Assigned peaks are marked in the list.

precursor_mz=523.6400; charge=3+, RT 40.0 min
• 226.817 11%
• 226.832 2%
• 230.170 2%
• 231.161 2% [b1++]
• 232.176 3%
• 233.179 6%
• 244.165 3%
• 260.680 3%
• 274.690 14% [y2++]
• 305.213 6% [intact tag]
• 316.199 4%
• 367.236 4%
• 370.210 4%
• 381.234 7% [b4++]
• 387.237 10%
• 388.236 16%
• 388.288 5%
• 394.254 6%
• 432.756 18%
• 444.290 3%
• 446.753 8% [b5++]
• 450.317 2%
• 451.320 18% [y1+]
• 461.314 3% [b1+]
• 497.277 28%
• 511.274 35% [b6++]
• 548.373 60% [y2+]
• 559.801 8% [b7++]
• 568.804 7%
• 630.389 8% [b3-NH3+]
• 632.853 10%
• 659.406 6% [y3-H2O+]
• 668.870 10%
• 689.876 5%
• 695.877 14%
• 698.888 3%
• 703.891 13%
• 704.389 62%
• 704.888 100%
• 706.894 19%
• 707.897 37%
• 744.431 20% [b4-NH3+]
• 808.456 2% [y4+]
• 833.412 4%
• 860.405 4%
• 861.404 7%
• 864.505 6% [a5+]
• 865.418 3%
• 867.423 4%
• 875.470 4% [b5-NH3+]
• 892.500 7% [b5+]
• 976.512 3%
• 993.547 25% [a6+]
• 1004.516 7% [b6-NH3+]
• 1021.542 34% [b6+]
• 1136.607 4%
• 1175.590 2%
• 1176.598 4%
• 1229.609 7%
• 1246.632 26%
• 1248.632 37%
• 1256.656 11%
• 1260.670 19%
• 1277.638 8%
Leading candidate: (+304.21)-RSVNMEPK(+304.21)
Match confidence: 99%
Not ruled out: none in contention
PTMs: a TMTpro tag on the N-terminus and a TMTpro tag on K8
Molecular formula: C55[13C]14H119N15[15N]4O19S
Precursor error: -1.3 ppm
Intensity explained: 34%
Observed mass: 1567.898 Da

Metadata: Protein digestion was performed with trypsin. The instrument was Orbitrap Fusion Lumos.